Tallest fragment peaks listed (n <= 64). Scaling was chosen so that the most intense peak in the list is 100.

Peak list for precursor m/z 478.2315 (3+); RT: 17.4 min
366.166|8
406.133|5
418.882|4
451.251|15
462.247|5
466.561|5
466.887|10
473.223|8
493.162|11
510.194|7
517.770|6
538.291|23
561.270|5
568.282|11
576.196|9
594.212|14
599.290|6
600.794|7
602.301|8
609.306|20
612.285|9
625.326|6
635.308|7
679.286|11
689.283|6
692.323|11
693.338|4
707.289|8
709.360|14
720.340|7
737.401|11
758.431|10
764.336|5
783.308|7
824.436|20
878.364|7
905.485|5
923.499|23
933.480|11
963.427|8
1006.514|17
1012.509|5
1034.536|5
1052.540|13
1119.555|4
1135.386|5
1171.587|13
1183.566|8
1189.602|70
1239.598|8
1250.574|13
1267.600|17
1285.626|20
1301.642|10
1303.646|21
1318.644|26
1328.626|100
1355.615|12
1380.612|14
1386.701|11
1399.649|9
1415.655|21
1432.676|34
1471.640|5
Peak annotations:
mz,ion
462.247,y7++
493.162,b4-NH3
510.194,b4
517.770,y8-H2O++
609.306,y4
737.401,y5
824.436,y6
905.485,y7-H2O
923.499,y7
1034.536,y8-H2O
1052.540,y8
1171.587,y9-H2O
1189.602,y9
1239.598,a10
1250.574,b10-NH3
1267.600,b10
1318.644,y10
1432.676,prec
Possible peptides:
1. NEHEVSKRWTF (secure, 99%)
Modifications: none
Elemental formula: C64H93N19O19
Precursor error: -11.7 ppm
Cleavages seen: 8 of 10
From protein: Pre-mRNA-processing factor 39 (PRPF39, Q86UA1)
Taxon: Homo sapiens
Observed mass: 1431.673 Da
Residues whose order the peaks leave open: R8-T10

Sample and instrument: Species sampled: Homo sapiens. Experimental condition: material: pleural effusion cells; clinical group: epithelioid malignant pleural mesothelioma; extract: HLA class I peptides (W6/32 immunoprecipitation). Undigested sample; no protease applied. Instrument | Bruker Daltonics timsTOF series.